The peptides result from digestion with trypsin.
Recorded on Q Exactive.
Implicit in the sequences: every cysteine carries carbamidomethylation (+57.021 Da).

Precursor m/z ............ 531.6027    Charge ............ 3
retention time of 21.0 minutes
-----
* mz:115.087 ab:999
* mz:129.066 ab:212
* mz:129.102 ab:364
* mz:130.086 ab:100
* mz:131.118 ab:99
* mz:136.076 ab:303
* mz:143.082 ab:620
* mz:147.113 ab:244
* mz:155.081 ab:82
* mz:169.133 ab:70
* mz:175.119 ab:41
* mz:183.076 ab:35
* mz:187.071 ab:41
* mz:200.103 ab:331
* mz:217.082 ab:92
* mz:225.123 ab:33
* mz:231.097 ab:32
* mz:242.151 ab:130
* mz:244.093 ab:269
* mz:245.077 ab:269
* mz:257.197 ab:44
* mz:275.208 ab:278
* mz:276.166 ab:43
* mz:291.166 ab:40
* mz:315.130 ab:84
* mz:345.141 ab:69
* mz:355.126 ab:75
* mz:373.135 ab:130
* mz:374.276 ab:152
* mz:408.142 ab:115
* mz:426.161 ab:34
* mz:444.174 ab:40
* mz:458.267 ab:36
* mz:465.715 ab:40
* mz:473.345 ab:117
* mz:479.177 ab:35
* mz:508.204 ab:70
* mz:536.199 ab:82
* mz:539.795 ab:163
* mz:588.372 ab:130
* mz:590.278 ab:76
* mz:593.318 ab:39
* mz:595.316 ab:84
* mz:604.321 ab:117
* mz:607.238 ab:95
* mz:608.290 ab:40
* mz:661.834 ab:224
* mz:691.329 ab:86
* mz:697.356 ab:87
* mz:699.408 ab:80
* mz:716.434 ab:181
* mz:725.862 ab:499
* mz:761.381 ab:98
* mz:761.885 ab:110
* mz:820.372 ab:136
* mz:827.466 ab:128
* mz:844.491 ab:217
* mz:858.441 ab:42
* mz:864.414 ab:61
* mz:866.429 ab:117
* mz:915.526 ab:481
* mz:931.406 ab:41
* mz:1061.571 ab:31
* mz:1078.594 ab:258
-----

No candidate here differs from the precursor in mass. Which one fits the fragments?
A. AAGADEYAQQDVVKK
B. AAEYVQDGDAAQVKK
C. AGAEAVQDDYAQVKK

Choice A (AAGADEYAQQDVVKK). Matched ions (b and y): 18 for A, 6 for B and 7 for C.

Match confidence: high
Labelled peaks:
115.09: a2
129.07: internal AG
129.10: y1-H2O
130.09: y1-NH3
136.08: imm. Y
143.08: b2
147.11: y1
187.07: internal AD
200.10: b3
217.08: internal DE-CO
244.09: internal QD
245.08: internal DE
257.20: y2-H2O
275.21: y2
315.13: internal AGAD
373.14: internal GADE
374.28: y3
408.14: internal DEY
458.27: y8^2+
473.35: y4
479.18: internal ADEY
539.80: y9^2+
588.37: y5
595.32: y10-H2O^2+
604.32: y10^2+
661.83: y11^2+
697.36: y12^2+
699.41: y6-NH3
716.43: y6
725.86: y13^2+
761.38: y14^2+
761.89: y14^2+ M+1
827.47: y7-NH3
844.49: y7
915.53: y8
1061.57: y9-NH3
1078.59: y9